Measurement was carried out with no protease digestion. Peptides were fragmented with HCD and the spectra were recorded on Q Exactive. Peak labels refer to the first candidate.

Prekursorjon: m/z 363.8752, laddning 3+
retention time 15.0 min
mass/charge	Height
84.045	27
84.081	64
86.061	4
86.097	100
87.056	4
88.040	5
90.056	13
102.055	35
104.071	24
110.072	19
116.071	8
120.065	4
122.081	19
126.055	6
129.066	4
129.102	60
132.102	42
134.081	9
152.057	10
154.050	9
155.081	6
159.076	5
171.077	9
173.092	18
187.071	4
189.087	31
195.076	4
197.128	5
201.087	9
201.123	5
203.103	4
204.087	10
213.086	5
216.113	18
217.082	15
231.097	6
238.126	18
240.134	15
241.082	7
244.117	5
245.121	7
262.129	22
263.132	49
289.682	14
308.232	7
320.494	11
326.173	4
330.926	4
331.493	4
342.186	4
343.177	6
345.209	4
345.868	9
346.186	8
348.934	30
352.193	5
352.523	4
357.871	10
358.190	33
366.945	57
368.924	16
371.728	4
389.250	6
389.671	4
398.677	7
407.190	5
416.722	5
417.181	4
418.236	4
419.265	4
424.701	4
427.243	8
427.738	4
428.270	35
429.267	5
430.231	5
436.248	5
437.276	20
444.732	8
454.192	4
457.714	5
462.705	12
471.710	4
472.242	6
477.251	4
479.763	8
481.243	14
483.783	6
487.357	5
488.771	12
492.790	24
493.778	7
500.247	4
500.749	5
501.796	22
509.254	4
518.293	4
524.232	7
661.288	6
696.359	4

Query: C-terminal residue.
The residue is leucine or isoleucine (L/I).

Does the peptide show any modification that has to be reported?
No.

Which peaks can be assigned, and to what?
84.045 -> immonium E-H2O; 84.081 -> immonium K-NH3; 86.097 -> immonium L/I; 102.055 -> immonium E; 132.102 -> y1; 189.087 -> a2; 217.082 -> b2; 308.232 -> y5++; 357.871 -> parent-H2O+++; 428.270 -> y7-H2O++; 430.231 -> b7++; 437.276 -> y7++; 479.763 -> b8++; 487.357 -> y4; 492.790 -> y8-H2O++; 501.796 -> y8++

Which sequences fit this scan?
SEEEKKKVL (secure)

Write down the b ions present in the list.
b2, b7 and b8.

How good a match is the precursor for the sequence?
We calculate m/z 363.8765, so the error is -3.6 ppm.